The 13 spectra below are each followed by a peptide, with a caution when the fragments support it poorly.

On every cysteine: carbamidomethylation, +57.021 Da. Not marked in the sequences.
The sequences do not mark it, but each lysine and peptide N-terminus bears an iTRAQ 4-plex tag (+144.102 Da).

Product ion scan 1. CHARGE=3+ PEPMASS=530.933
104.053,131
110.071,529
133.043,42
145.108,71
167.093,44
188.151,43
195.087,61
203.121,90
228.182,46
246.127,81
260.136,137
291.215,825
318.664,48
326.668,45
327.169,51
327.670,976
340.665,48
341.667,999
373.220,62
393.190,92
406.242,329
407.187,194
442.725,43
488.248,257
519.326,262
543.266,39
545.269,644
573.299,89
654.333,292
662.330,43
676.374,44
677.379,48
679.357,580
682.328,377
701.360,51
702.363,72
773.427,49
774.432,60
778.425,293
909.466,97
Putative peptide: DIDGHMVCLDK
Confidence: firm
Chemical formula: C61[13C]6H111N17[15N]2O21S2; Calculated monoisotopic mass: 1589.7785 Da
Fragment ions: [(104.053, "Imm-M"), (110.071, "Imm-H"), (133.043, "Imm-C(cam)"), (145.108, "intact tag"), (167.093, "internal GH-28"), (195.087, "internal GH"), (260.136, "b1"), (291.215, "y1"), (341.667, "b5^2+"), (373.220, "b2"), (406.242, "y2"), (407.187, "b6^2+"), (488.248, "b3"), (519.326, "y3"), (543.266, "y8-18^2+"), (545.269, "b4"), (654.333, "a5"), (662.330, "y4-17"), (679.357, "y4"), (682.328, "b5"), (778.425, "y5"), (909.466, "y6")]

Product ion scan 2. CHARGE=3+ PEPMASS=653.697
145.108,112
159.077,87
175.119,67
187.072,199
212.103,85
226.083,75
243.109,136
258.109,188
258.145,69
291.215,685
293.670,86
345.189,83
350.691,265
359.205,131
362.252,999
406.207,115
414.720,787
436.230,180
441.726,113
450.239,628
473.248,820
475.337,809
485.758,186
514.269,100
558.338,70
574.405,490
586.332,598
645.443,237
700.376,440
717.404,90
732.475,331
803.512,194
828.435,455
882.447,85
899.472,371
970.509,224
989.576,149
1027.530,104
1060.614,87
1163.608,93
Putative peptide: AEQINQAAGEASAVLAK
Confidence: firm
Chemical formula: C78[13C]6H143N23[15N]2O28; Calculated monoisotopic mass: 1958.0676 Da
Fragment ions: [(145.108, "intact tag"), (159.077, "internal AS"), (187.072, "internal GE"), (243.109, "internal NQ"), (258.109, "internal EQ"), (258.145, "internal SAV"), (291.215, "y1"), (345.189, "b2"), (362.252, "y2"), (473.248, "b3"), (475.337, "y3"), (558.338, "a4"), (574.405, "y4"), (586.332, "b4"), (645.443, "y5"), (700.376, "b5"), (732.475, "y6"), (803.512, "y7"), (828.435, "b6"), (882.447, "b7-17"), (899.472, "b7"), (970.509, "b8"), (989.576, "y9"), (1027.530, "b9"), (1060.614, "y10")]

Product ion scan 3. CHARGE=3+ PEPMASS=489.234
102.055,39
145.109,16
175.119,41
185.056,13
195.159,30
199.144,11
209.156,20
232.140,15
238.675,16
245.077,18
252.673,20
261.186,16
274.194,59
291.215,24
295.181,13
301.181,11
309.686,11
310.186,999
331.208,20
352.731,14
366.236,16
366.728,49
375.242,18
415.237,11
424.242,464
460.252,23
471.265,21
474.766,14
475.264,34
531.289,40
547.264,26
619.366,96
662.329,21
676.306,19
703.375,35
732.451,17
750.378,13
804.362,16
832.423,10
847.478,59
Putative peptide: SWEEQMAEVGR
Confidence: good
Chemical formula: C59[13C]3H96N17[15N]O21S; Calculated monoisotopic mass: 1464.6789 Da
Fragment ions: [(102.055, "Imm-E"), (145.109, "intact tag"), (175.119, "y1"), (232.140, "b1"), (331.208, "y3"), (460.252, "y4"), (531.289, "y5"), (547.264, "b3"), (662.329, "y6"), (676.306, "b4"), (804.362, "b5")]

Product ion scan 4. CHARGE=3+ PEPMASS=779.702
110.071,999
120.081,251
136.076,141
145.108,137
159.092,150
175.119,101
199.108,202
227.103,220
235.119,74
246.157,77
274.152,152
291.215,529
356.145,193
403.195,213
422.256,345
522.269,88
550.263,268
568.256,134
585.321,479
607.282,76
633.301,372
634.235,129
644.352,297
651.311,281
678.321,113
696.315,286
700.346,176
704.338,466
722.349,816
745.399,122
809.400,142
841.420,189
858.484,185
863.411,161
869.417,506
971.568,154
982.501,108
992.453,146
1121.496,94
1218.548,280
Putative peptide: EEFTAFLHPEEYDYMK
Confidence: firm
Chemical formula: C103[13C]6H153N21[15N]2O32S; Calculated monoisotopic mass: 2336.0915 Da
Fragment ions: [(110.071, "Imm-H"), (120.081, "Imm-F"), (136.076, "Imm-Y"), (145.108, "intact tag"), (199.108, "internal PE-28"), (227.103, "internal PE"), (235.119, "internal HP"), (246.157, "a1"), (274.152, "b1"), (291.215, "y1"), (356.145, "internal PEE"), (403.195, "b2"), (422.256, "y2"), (522.269, "a3"), (550.263, "b3"), (585.321, "y3"), (633.301, "b4-18"), (634.235, "internal PEEYD"), (651.311, "b4"), (700.346, "y4"), (704.338, "b5-18"), (722.349, "b5"), (841.420, "a6"), (863.411, "y5"), (869.417, "b6"), (982.501, "b7"), (992.453, "y6"), (1121.496, "y7"), (1218.548, "y8")]

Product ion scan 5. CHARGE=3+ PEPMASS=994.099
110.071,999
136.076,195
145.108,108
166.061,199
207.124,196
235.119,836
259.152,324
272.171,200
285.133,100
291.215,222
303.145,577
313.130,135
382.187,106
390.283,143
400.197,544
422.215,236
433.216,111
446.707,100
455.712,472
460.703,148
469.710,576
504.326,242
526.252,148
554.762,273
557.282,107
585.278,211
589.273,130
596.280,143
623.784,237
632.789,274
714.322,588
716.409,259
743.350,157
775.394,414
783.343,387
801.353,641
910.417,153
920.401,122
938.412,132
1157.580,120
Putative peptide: NYYESHLGSSYITDSMLEDCAPHF
Confidence: good
Chemical formula: C128[13C]3H186N31[15N]O44S2; Calculated monoisotopic mass: 2979.2813 Da
Fragment ions: [(110.071, "Imm-H"), (136.076, "Imm-Y"), (145.108, "intact tag"), (207.124, "internal PH-28"), (235.119, "internal PH"), (259.152, "b1"), (285.133, "y2-18"), (303.145, "y2"), (382.187, "y3-18"), (400.197, "y3"), (422.215, "b2"), (460.703, "b6-18^2+"), (469.710, "b6^2+"), (526.252, "b7^2+"), (554.762, "b8^2+"), (557.282, "a3"), (585.278, "b3"), (589.273, "b9-18^2+"), (632.789, "b10-18^2+"), (714.322, "b4"), (783.343, "b5-18"), (801.353, "b5"), (910.417, "a6"), (920.401, "b6-18"), (938.412, "b6")]

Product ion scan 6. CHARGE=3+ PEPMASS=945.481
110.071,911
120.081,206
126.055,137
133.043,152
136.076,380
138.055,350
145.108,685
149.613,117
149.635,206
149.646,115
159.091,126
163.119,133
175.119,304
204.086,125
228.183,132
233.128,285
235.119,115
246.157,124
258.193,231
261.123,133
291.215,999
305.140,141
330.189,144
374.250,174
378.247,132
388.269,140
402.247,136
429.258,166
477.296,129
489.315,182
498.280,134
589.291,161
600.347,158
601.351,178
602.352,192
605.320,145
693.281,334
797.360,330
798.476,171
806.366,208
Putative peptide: IYCTDLLNNDLKDSIVCAM[+15.9949]K
Confidence: tentative
Fragment ions: [(133.043, "Imm-C(cam)"), (136.076, "Imm-Y"), (145.108, "intact tag"), (258.193, "b1"), (291.215, "y1"), (374.250, "y2-64"), (605.320, "y4-64"), (797.360, "b5")]

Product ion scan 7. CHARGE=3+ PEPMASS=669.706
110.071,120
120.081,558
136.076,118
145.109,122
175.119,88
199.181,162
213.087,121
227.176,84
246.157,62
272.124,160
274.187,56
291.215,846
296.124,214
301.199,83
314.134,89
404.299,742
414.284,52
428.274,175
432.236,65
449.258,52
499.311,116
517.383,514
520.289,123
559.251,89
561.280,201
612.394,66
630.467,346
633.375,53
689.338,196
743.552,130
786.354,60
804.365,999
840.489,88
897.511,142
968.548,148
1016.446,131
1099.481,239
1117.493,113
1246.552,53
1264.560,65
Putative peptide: TWEQDPDTFLIIIK
Confidence: firm
Chemical formula: C89[13C]6H147N19[15N]2O26; Calculated monoisotopic mass: 2006.0968 Da
Fragment ions: [(120.081, "Imm-F"), (145.109, "intact tag"), (199.181, "internal LI-28"), (213.087, "internal DP"), (227.176, "internal LI"), (246.157, "b1"), (274.187, "y1-17"), (291.215, "y1"), (296.124, "internal PDT-18"), (314.134, "internal PDT"), (404.299, "y2"), (432.236, "b2"), (517.383, "y3"), (561.280, "b3"), (630.467, "y4"), (689.338, "b4"), (743.552, "y5"), (786.354, "b5-18"), (804.365, "b5"), (1016.446, "b7"), (1099.481, "b8-18"), (1117.493, "b8"), (1246.552, "b9-18"), (1264.560, "b9")]

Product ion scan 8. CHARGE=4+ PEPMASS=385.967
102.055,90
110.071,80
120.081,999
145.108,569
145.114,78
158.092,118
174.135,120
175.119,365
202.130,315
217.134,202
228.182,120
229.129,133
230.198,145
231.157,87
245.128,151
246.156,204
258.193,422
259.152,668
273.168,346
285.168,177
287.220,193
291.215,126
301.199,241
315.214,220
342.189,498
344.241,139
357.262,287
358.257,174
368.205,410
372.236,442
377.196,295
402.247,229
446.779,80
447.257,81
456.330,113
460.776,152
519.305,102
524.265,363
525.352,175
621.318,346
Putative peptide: NIFEKPFMAR
Confidence: firm
Chemical formula: C66[13C]6H113N17[15N]2O16S; Calculated monoisotopic mass: 1539.8475 Da
Fragment ions: [(102.055, "Imm-E"), (120.081, "Imm-F"), (145.108, "intact tag"), (158.092, "y1-17"), (175.119, "y1"), (217.134, "internal PF-28"), (229.129, "y2-17"), (231.157, "a1"), (245.128, "internal PF"), (246.156, "y2"), (259.152, "b1"), (344.241, "a2"), (372.236, "b2"), (377.196, "y3"), (402.247, "internal EK"), (447.257, "y6^2+"), (460.776, "b5^2+"), (519.305, "b3"), (524.265, "y4"), (621.318, "y5")]

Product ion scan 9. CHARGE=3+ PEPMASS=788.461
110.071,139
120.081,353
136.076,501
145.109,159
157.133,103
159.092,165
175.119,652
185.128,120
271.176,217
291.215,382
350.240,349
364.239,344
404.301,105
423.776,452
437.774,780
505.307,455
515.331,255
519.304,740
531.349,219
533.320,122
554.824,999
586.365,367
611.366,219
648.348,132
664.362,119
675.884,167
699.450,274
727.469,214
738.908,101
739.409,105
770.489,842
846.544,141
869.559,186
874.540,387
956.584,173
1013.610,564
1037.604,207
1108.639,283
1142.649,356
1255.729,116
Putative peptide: NKPVFYALEGSVAIAGAVIR
Confidence: firm
Chemical formula: C104[13C]6H179N27[15N]2O28; Calculated monoisotopic mass: 2362.3616 Da
Fragment ions: [(120.081, "Imm-F"), (136.076, "Imm-Y"), (145.109, "intact tag"), (157.133, "internal AL-28"), (175.119, "y1"), (185.128, "internal AL"), (271.176, "y2-17"), (364.239, "b4^2+"), (437.774, "b5^2+"), (515.331, "y5"), (519.304, "b6^2+"), (531.349, "b2"), (554.824, "b7^2+"), (586.365, "y6"), (611.366, "b8^2+"), (675.884, "b9^2+"), (699.450, "y7"), (727.469, "b4"), (738.908, "b11-18^2+"), (739.409, "b11-18^2+ M+1"), (770.489, "y8"), (846.544, "a5"), (869.559, "y9"), (874.540, "b5"), (956.584, "y10"), (1013.610, "y11"), (1037.604, "b6"), (1108.639, "b7"), (1142.649, "y12"), (1255.729, "y13")]

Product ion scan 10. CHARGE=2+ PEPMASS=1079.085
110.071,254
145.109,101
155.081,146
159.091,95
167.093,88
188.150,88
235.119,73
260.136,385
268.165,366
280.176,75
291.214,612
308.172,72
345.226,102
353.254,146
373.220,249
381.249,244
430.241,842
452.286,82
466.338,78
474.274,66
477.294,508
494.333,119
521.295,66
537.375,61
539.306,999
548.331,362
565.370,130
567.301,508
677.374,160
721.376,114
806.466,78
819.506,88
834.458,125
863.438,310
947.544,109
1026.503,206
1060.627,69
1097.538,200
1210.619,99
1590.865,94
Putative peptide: DLGHPGLLLAYGEEAWK
Confidence: firm
Chemical formula: C95[13C]6H153N23[15N]2O27; Calculated monoisotopic mass: 2156.1510 Da
Fragment ions: [(110.071, "Imm-H"), (145.109, "intact tag"), (155.081, "internal PG"), (159.091, "Imm-W"), (235.119, "internal HP"), (260.136, "b1"), (268.165, "internal PGL"), (291.214, "y1"), (308.172, "internal LGH"), (345.226, "a2"), (373.220, "b2"), (381.249, "internal PGLL"), (430.241, "b3"), (474.274, "b8^2+"), (477.294, "y2"), (494.333, "internal PGLLL"), (539.306, "a4"), (548.331, "y3"), (565.370, "internal PGLLLA"), (567.301, "b4"), (677.374, "y4"), (721.376, "b6"), (806.466, "a7"), (834.458, "b7"), (863.438, "y6"), (947.544, "b8"), (1026.503, "y7"), (1060.627, "b9"), (1097.538, "y8"), (1210.619, "y9"), (1590.865, "y13")]

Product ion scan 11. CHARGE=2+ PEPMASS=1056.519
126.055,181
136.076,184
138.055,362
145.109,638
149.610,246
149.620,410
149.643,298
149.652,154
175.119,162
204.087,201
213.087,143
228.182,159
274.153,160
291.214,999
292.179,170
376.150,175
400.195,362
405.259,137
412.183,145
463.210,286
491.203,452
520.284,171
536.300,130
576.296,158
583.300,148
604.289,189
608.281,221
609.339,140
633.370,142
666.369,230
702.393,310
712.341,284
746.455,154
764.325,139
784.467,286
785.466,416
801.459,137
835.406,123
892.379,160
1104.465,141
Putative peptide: EGCICQPDYVLLNDK
Confidence: firm
Chemical formula: C85[13C]6H146N22[15N]2O29S2; Calculated monoisotopic mass: 2111.0271 Da
Fragment ions: [(136.076, "Imm-Y"), (145.109, "intact tag"), (274.153, "b1"), (291.214, "y1"), (376.150, "internal PDY"), (463.210, "a3"), (491.203, "b3"), (520.284, "y3"), (576.296, "a4"), (604.289, "b4"), (633.370, "y4"), (746.455, "y5"), (764.325, "b5"), (892.379, "b6"), (1104.465, "b8")]

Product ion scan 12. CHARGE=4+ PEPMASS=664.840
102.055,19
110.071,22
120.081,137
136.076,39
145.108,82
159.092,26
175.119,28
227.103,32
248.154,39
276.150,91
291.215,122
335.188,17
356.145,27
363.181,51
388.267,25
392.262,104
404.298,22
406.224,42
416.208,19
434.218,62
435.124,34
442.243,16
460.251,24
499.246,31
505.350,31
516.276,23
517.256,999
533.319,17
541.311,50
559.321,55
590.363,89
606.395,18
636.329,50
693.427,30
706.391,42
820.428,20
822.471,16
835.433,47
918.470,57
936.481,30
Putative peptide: VESVFETLVEDSPEEESTLTK
Confidence: firm
Chemical formula: C110[13C]6H186N24[15N]2O44; Calculated monoisotopic mass: 2655.3258 Da
Fragment ions: [(102.055, "Imm-E"), (120.081, "Imm-F"), (145.108, "intact tag"), (291.215, "y1"), (356.145, "internal PEE"), (392.262, "y2"), (442.243, "b3-18"), (460.251, "b3"), (505.350, "y3"), (541.311, "b4-18"), (559.321, "b4"), (606.395, "y4"), (693.427, "y5"), (706.391, "b5"), (822.471, "y6"), (835.433, "b6"), (918.470, "b7-18"), (936.481, "b7")]

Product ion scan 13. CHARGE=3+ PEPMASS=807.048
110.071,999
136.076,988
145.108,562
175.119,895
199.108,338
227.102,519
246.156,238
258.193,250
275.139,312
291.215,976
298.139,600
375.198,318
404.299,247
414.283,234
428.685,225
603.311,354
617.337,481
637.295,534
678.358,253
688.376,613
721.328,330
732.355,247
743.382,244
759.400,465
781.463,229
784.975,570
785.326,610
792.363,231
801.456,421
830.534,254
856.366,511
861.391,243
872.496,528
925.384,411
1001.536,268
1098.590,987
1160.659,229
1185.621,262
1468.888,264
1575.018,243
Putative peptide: YM[+15.9949]ESNASQYSPEALASIQNR
Confidence: firm
Chemical formula: C99[13C]3H159N28[15N]O37S; Calculated monoisotopic mass: 2418.1243 Da
Fragment ions: [(136.076, "Imm-Y"), (145.108, "intact tag"), (175.119, "y1"), (298.139, "internal PEA"), (617.337, "y5"), (688.376, "y6"), (721.328, "b5-64"), (785.326, "b5"), (792.363, "b6-64"), (801.456, "y7"), (856.366, "b6"), (872.496, "y8"), (925.384, "b7-18"), (1001.536, "y9"), (1098.590, "y10"), (1185.621, "y11")]

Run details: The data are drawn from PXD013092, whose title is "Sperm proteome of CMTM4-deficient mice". The origin of the sample is Mus musculus. The protease here was trypsin. For these measurements the instrument was Q Exactive.